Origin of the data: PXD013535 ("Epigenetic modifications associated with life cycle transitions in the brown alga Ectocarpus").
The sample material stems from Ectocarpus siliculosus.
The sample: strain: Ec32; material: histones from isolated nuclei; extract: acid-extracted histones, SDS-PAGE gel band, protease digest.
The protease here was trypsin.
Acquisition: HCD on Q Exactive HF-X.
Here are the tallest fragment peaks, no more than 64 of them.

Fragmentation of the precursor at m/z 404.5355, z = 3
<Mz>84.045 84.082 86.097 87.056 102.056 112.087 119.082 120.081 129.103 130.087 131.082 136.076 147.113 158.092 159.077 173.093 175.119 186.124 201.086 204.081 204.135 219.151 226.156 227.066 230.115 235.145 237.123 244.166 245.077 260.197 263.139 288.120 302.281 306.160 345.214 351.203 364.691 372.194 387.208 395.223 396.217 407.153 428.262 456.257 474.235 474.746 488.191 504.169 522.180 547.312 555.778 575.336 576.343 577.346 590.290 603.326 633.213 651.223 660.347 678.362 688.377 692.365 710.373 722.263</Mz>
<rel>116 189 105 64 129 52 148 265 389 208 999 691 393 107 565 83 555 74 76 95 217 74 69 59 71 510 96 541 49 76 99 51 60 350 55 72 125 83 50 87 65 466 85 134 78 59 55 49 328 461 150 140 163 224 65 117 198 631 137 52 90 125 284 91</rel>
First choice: TYRPGNANYR (0.90)
Molecular formula: C52H78N18O16; Intensity explained: 15%; Backbone bonds with an ion: 3 of 9; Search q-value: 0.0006; From protein: Ubiquitin-conjugating enzyme (UBC, D7FQY7); Observed mass: 1210.585 Da; Order not shown by the fragments: R3-Y9
Fragment assignments: 87.06 = immonium N, 112.09 = immonium R-NH3, 136.08 = immonium Y, 158.09 = y1-NH3+, 175.12 = y1+, 237.12 = a2+, 474.24 = y8++, 555.78 = y9++